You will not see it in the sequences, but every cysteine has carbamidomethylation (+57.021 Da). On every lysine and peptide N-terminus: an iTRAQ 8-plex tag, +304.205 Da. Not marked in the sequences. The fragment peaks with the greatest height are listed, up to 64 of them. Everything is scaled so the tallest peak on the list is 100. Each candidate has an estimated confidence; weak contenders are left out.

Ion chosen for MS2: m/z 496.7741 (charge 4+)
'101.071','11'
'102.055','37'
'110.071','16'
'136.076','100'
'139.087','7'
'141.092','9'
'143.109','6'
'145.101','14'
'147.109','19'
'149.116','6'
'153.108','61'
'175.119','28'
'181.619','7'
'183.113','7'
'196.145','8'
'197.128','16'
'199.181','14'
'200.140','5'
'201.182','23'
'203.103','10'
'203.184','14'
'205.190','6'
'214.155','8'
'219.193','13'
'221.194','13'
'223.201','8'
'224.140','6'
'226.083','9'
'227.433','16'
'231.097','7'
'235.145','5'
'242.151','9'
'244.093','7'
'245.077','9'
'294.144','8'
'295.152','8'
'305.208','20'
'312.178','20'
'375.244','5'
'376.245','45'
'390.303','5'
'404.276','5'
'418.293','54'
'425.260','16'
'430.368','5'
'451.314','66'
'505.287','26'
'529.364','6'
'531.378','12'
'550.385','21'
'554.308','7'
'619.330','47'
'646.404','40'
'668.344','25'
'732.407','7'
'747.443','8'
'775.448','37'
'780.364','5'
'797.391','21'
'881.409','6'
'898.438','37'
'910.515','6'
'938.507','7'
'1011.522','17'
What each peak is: imm(Q) at 101.071; imm(E) at 102.055; imm(H) at 110.071; y1 at 175.119; y2-NH3 at 295.152; y2 at 312.178; b1 at 376.245; y3 at 425.260; b2 at 505.287; y4 at 554.308; b3 at 619.330; y5 at 668.344; b4 at 732.407; y6-NH3 at 780.364; y6 at 797.391; y7-NH3 at 881.409; y7 at 898.438; y8 at 1011.522
ID: AENLQLLTENELHR
Confidence: 99%
PTMs: only the fixed ones | Elemental formula: C78[13C]7H142N25[15N]O28 | Calculated mass: 1983.0692 Da | Protein match: HEXIM P-TEFb complex subunit 1 (HEXIM1, A0A452DPS3) | Location: 295-308 | Organism: Capra hircus | Observed mass: 1983.067 Da

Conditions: The sample was taken from Capra hircus. Sample details: strain: Anhui white goat; material: ovary; itraq mix: prepubertal and pubertal ovaries. Proteins were subjected to digestion with trypsin. Instrument for these spectra: Q Exactive HF.